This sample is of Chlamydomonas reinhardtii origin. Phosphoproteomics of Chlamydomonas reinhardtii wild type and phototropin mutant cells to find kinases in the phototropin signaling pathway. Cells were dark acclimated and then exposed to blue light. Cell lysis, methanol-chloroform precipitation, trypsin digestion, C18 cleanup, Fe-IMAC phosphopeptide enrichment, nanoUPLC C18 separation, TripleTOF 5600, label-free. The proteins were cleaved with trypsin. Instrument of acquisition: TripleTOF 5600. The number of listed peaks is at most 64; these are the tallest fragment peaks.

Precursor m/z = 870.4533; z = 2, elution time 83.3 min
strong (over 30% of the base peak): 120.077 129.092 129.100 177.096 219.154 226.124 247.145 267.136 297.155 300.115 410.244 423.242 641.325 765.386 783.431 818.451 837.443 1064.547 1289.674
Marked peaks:
  267.14 y2
  247.15 b2
  1064.55 b10
  1289.67 b12
  297.16 internal-PQA
Leading candidate: FVGFSVKPSDPQAITF (confidence 85%)
Modified residues: none
Formula: C83H122N18O23
Monoisotopic mass: 1738.8930 Da
Protein match: Flagellar associated protein (CHLRE_02g081050v5, A0A2K3E0J7)
Location: 178-193
Organism: Chlamydomonas reinhardtii
Observed mass: 1738.892 Da
Residues the ladder does not order: F1-V2, G3-D10, P11-Q12, A13-I14, T15-F16